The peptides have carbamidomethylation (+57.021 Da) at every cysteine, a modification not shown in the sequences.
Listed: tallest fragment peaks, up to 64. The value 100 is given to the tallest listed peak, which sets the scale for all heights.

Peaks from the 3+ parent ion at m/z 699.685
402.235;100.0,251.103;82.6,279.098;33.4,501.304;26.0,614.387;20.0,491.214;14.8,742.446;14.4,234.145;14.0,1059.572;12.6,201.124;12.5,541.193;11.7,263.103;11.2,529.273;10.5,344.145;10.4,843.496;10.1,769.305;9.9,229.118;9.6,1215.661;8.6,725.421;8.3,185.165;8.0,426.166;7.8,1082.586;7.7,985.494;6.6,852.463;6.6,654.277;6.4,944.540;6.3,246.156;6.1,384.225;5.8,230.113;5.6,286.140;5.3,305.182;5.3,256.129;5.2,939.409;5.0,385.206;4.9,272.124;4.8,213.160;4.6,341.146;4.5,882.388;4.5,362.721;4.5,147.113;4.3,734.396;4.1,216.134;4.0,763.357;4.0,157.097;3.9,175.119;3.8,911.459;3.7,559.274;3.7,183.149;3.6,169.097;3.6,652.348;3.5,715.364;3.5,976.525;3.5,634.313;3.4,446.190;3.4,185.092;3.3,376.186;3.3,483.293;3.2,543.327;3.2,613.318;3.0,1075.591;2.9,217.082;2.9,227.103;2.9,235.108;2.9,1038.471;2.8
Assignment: DYFDLDIGVDTTQIVPASK, probability 0.99
Theoretical neutral mass: 2096.0314 Da | Matched intensity: 85% | Bonds covered: 17 of 18 | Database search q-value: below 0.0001 | Species: Cupriavidus necator | Measured neutral mass: 2096.033 Da
Matched peaks: y1+ 147.113; int. GV 157.097; int. PA 169.097; int. IV-CO 185.165; int. DL-CO 201.124; int. IV 213.160; y2-H2O+ 216.134; int. DT 217.082; int. DL 229.118; int. TQ 230.113; y2+ 234.145; int. FD-CO 235.108; a2+ 251.103; int. PAS 256.129; int. FD 263.103; int. GVD 272.124; b2+ 279.098; int. DIG 286.140; y3+ 305.182; int. DLD 344.145; y7-H2O++ 362.721; int. FDL 376.186; y4-H2O+ 384.225; y4-NH3+ 385.206; y4+ 402.235; b3+ 426.166; int. DTTQ 446.190; y5-H2O+ 483.293; int. FDLD 491.214; y5+ 501.304; b4+ 541.193; y6+ 614.387; b5+ 654.277; y7-NH3+ 725.421; y7+ 742.446; b6+ 769.305; y8+ 843.496; b7+ 882.388; b8+ 939.409; y9+ 944.540; b9+ 1038.471; y10+ 1059.572; y12+ 1215.661

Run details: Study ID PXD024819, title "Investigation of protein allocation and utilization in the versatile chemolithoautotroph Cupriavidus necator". This sample is of Cupriavidus necator H16 origin. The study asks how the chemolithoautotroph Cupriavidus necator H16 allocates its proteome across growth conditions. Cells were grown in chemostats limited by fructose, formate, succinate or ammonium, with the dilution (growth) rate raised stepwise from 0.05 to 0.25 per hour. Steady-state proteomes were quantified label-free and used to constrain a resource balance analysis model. The sample: strain: H16 (DSM 428); genome: GCA_000009285.2; material: whole cells; setting: chemostat steady state; medium: minimal medium, ammonium limitation (fructose carbon source); dilution rate: 0.25 per hour. Proteins were digested with trypsin. Fragmentation: HCD; instrument: Q Exactive HF.